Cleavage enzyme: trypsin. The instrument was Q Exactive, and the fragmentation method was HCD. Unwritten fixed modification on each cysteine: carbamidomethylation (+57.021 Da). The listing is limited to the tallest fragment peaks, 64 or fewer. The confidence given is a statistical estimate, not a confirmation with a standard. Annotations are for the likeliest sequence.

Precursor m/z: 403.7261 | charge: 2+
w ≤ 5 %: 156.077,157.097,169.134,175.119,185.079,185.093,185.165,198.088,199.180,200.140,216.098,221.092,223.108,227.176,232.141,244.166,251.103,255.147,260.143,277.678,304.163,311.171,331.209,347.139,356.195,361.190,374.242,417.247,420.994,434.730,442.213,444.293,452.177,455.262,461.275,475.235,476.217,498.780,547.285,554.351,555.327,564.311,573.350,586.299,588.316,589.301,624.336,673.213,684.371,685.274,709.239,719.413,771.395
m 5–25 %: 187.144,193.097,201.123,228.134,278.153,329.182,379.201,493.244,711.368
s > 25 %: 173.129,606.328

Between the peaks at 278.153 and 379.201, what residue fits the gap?
Gap of 101.048 observed, consistent with residue mass 101.048 for threonine (T).

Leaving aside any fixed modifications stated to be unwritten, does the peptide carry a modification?
No, none to report.

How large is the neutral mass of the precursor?
805.438 Da, where the mass equals 2 times (m/z − 1.00728).

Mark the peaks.
173.13 -> a2, 198.09 -> int NT-H2O, 199.18 -> int LL-CO, 200.14 -> int LN-CO, 201.12 -> b2, 216.10 -> int NT, 227.18 -> int LL, 228.13 -> int LN, 260.14 -> y2-H2O, 278.15 -> y2, 311.17 -> int LNT-H2O, 329.18 -> int LNT, 347.14 -> int NTM, 361.19 -> y3-H2O, 379.20 -> y3, 475.24 -> y4-H2O, 476.22 -> y4-NH3, 493.24 -> y4, 588.32 -> y5-H2O, 589.30 -> y5-NH3, 606.33 -> y5, 719.41 -> y6

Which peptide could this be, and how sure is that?
1. SLLNTMK	near certain

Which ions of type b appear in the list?
b2.

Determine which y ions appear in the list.
y2, y3, y4, y5 and y6.

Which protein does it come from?
Cysteine--tRNA ligase (cysS, O67163), residues 407 to 413.